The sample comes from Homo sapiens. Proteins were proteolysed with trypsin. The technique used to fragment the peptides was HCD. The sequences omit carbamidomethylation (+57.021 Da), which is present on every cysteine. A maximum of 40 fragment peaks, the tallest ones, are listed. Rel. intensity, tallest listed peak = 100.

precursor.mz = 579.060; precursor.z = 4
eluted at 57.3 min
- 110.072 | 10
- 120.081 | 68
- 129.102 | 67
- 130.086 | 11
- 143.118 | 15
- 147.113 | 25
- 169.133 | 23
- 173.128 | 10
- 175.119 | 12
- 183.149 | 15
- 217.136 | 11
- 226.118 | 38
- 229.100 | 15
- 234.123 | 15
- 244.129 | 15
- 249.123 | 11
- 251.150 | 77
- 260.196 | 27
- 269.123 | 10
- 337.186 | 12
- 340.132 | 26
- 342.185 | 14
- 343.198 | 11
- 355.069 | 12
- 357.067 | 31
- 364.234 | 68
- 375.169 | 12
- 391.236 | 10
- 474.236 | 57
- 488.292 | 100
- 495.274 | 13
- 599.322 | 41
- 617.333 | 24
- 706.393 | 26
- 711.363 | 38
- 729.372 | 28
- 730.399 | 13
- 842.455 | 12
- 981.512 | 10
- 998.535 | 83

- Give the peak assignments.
  488.29  y4+
998.54  y9+
251.15  b2+
364.23  b3+
120.08  imm F
129.10  y1-H2O+
474.24  internal MDKV
599.32  y5-H2O+
711.36  b6-H2O+
729.37  b6+
260.20  y2+
147.11  y1+
617.33  y5+
244.13  internal DK
229.10  internal PM
342.19  internal PML
495.27  b4+
842.46  b7+
375.17  internal MDK
130.09  y1-NH3+
343.20  internal DKV
391.24  y3+
981.51  y9-NH3+
269.12  internal PNG
110.07  imm H

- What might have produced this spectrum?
  LHLMFSLMDKVPNGIEPMLK (confident, 99%)

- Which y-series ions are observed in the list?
  y1, y2, y3, y4, y5 and y9.